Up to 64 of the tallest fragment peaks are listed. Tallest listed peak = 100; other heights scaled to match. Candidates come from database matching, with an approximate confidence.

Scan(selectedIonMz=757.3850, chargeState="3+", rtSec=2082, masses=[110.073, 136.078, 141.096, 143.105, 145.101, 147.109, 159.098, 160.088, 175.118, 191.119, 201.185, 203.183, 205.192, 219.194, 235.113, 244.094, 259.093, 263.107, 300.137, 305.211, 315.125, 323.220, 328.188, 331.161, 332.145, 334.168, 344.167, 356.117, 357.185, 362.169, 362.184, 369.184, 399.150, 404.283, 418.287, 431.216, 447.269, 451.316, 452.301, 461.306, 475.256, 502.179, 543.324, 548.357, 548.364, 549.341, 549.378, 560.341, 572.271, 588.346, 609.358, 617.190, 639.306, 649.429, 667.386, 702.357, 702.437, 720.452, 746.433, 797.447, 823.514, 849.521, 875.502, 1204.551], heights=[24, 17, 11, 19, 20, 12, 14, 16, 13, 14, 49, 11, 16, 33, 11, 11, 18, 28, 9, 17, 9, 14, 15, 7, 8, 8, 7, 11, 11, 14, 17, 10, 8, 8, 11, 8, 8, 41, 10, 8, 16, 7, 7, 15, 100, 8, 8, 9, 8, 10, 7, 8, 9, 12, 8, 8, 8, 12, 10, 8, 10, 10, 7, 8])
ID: FDVLLNEEEDAQFATPK[iTRAQ8plex] - 99%
Formula: C95[13C]7H156N23[15N]O34
Bond coverage: 9 of 16
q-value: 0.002
Observed mass: 2269.133 Da
Residues the ladder does not order: F1-D2, N6-D10, A11-F13
Peak identities:
b2+: 263.107
intact tag: 305.211
int DVL: 328.188
b3-H2O+: 344.167
b3+: 362.169
y1+: 451.316
b4+: 475.256
int NEEE: 502.179
y2+: 548.364
a5+: 560.341
b5+: 588.346
y3+: 649.429
y4-H2O+: 702.437
y4+: 720.452
y5-H2O+: 849.521
b10+: 1204.551

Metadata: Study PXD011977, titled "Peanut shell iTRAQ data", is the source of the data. The sample was taken from Arachis hypogaea. Proteomic identification and quantitation of peanut shells under different treatment conditions. Samples were iTRAQ-labelled, pooled into two multiplexed sets, and each set was separated into high-pH reversed-phase fractions analysed by LC-MS/MS. Experimental condition: run type: fraction series; material: shell; extract: high-pH reversed-phase peptide fraction; itraq channels: mixed treatment conditions. Protease: trypsin. Measurements were performed with TripleTOF 5600 as the instrument.